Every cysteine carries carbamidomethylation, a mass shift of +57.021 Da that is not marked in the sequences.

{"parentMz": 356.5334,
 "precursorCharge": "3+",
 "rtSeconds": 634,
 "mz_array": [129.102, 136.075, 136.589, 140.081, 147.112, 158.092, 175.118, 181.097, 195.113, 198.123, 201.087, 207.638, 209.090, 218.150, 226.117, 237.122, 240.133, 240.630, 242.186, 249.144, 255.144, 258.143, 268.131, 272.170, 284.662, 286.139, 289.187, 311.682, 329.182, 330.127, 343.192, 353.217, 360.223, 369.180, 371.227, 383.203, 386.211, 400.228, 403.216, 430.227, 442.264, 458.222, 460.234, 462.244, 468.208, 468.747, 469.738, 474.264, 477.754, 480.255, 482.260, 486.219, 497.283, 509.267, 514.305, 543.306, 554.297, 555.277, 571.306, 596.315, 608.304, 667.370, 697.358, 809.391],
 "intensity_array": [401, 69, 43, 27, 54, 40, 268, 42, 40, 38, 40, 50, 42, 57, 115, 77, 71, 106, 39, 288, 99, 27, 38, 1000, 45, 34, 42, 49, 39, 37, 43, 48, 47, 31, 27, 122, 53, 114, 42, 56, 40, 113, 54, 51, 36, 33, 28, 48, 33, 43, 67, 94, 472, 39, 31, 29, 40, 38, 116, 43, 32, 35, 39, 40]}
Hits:
1. IKEAEPQPR (99%)
Mass error: +1.2 ppm; Bond coverage: 8 of 8; Organism: Caenorhabditis elegans; Residues whose order the peaks leave open: none
Identified fragments:
272.170: y2
497.283: y4
249.144: y4 2+
175.118: y1
383.203: y3-NH3
571.306: b5
226.117: int PQ
400.228: y3
458.222: int KEAE
240.630: y4-NH3 2+
255.144: y2-NH3
240.133: int KE-H2O
353.217: b3-H2O
480.255: y4-NH3
136.589: y2 2+
442.264: b4
158.092: y1-NH3
201.087: int EA
242.186: b2
329.182: int KEA
697.358: y6
198.123: int PQ-CO
330.127: int EAE
468.747: y8-H2O 2+
477.754: y8 2+
258.143: int KE
371.227: b3

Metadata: Organism: Caenorhabditis elegans. Recorded for this sample: material: embryos; treatment: heat stress (26 °C); extract: GFP-Trap immunoprecipitation. The sample was digested using trypsin. The fragmentation method was HCD, and the measurements were made on Orbitrap Exploris 480.